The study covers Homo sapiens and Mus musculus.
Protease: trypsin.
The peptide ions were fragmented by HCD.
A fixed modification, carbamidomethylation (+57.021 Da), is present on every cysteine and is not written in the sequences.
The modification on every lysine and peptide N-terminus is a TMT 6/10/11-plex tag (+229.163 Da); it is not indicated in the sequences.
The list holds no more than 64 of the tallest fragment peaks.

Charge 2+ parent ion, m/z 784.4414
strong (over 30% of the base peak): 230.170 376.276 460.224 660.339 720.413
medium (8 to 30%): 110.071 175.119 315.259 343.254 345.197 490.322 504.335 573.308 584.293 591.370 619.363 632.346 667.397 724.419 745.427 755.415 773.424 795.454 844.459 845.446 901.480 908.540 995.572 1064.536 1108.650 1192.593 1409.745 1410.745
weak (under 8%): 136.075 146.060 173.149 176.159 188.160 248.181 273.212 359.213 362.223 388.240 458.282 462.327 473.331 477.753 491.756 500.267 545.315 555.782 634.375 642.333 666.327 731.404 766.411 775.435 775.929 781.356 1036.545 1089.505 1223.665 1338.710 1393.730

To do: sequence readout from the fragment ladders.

Charge 2+ and m/z 784.4414 put the neutral mass of the precursor at 1566.868 Da.

y series, read from the C-terminus, beginning at water plus a proton (19.018):
y1 376.276: +357.258 = K(+229.16)
y2 504.335: +128.059 = Q
y3 667.397: +163.062 = Y
y4 724.419: +57.022 = G
y5 795.454: +71.035 = A
y6 908.540: +113.086 = L/I
y7 995.572: +87.032 = S
y8 1108.650: +113.078 = L/I
Step from the last y ion to MH+: 459.23 = perhaps D + D, after taking off the terminal +229.16

b series, N-terminal end first, starting from the mass of a proton (1.007):
b1 345.197: +344.190 = D with the terminal +229.16
b2 460.224: +115.027 = D
b3 573.308: +113.084 = L/I
b4 660.339: +87.031 = S
b5 773.424: +113.085 = L/I
b6 844.459: +71.035 = A
b7 901.480: +57.021 = G
b8 1064.536: +163.056 = Y
b9 1192.593: +128.057 = Q
Taking water and the last b ion from MH+ leaves 357.27 = K(+229.16)

Peptide match DDLSLAGYQK; calc. mass 1566.866 Da. Telling L from I takes more than these masses.

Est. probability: 99%
Matched peaks: 230.170 = tag ion, 460.224 = b2, 660.339 = b4, 376.276 = y1, 724.419 = y4, 795.454 = y5, 844.459 = b6, 345.197 = b1, 773.424 = b5, 901.480 = b7, 573.308 = b3, 504.335 = y2, 908.540 = y6, 1108.650 = y8, 995.572 = y7, 745.427 = a5, 1064.536 = b8, 667.397 = y3, 632.346 = a4, 1192.593 = b9, 755.415 = b5-H2O, 1036.545 = a8, 136.075 = immonium Y, 775.929 = precursor-NH3++, 642.333 = b4-H2O, 775.435 = precursor-H2O++, 545.315 = a3